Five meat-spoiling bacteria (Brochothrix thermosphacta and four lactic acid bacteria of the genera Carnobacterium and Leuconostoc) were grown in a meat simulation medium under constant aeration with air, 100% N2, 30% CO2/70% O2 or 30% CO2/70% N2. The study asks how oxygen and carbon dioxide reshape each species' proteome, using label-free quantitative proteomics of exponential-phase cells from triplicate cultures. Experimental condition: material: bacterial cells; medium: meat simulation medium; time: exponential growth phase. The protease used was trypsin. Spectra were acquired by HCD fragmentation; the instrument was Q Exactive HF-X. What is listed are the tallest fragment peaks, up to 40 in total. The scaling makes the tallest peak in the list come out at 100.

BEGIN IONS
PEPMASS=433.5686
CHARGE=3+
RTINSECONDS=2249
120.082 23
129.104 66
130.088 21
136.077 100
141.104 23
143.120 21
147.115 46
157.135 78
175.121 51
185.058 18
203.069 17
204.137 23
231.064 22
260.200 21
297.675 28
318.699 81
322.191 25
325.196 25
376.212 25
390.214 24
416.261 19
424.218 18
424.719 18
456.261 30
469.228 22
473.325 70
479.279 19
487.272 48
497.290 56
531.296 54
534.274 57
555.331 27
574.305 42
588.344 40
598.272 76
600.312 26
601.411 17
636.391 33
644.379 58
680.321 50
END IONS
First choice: KTTVTGIEM(ox)FR, probability 99%
Modifications: oxidation on M9
Elemental formula: C56H95N15O18S
Monoisotopic mass: 1297.6700 Da
Precursor mass error: +10.7 ppm
Cleavages seen: 5 of 10
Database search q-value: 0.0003
Order not fixed by the main ion series: K1-G6
What each peak is: Imm-F = 120.08, y1 = 175.12, y2 = 322.19, y3 = 469.23, y4-CH4SO = 534.27, b6 = 588.34, y4 = 598.27